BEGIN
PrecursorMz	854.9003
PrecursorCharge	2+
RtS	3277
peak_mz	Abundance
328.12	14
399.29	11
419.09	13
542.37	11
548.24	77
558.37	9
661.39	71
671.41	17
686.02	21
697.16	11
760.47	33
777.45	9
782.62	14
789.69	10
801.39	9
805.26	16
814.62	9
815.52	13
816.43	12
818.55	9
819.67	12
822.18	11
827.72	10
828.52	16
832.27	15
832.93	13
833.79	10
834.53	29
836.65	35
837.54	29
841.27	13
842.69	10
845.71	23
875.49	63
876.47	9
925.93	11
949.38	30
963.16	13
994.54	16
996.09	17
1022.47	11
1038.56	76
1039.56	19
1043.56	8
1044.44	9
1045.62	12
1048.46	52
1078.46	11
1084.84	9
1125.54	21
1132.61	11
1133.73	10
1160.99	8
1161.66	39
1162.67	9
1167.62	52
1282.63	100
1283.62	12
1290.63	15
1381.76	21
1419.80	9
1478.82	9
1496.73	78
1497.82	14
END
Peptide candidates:
- VIDVDEYDVIEEDR: 99%
PTMs: none
Elemental formula: C73H113N17O30
Explained intensity: 62%
Bonds covered: 11 of 13
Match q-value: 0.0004
Observed mass: 1707.786 Da
Annotated peaks:
548.24 y4+
661.39 y5+
760.47 y6+
875.49 y7+
1038.56 y8+
1167.62 y9+
1282.63 y10+
1381.76 y11+
1496.73 y12+
328.12 b3+
542.37 b5+
671.41 b6+
834.53 b7+
949.38 b8+
1048.46 b9+
1161.66 b10+
1290.63 b11+
1419.80 b12+
399.29 a4+
876.47 y7+ isotope
1039.56 y8+ isotope
1162.67 b10+ isotope
1283.62 y10+ isotope
1497.82 y12+ isotope

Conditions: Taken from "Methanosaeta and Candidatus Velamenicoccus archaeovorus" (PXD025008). Sample details: run type: fraction series; organism: Methanosaeta and Candidatus Velamenicoccus archaeovorus (enrichment culture); material: cells; medium: methanogenic medium with limonene as carbon source; fraction: gel slice 10. Cleaved with trypsin. Instrument and fragmentation method: LTQ Orbitrap Velos, CID. The fragment scans are low resolution (about ±0.5 m/z).